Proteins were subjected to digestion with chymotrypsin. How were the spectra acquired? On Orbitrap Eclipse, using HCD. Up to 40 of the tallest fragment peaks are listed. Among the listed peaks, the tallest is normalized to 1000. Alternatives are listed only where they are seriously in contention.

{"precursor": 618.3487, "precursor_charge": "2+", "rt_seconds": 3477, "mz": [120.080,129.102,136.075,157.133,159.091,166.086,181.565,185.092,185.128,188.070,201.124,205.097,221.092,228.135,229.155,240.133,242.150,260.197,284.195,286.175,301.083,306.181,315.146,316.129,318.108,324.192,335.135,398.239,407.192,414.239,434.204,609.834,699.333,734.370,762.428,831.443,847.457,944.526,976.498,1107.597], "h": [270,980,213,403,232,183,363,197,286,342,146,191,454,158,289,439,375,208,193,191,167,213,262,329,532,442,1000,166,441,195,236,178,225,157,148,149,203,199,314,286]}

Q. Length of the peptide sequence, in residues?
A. It contains 10 residues.

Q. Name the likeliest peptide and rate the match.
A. KYIEEAIEKL
Match confidence: very strong, 99%
Also possible: nothing close

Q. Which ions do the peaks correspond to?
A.
- 136.075: imm(Y)
- 260.197: y2
- 609.834: prec-NH3^2+
- 734.370: b6
- 831.443: y7
- 847.457: b7
- 944.526: y8
- 976.498: b8
- 1107.597: y9

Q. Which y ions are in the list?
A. y2, y7, y8 and y9.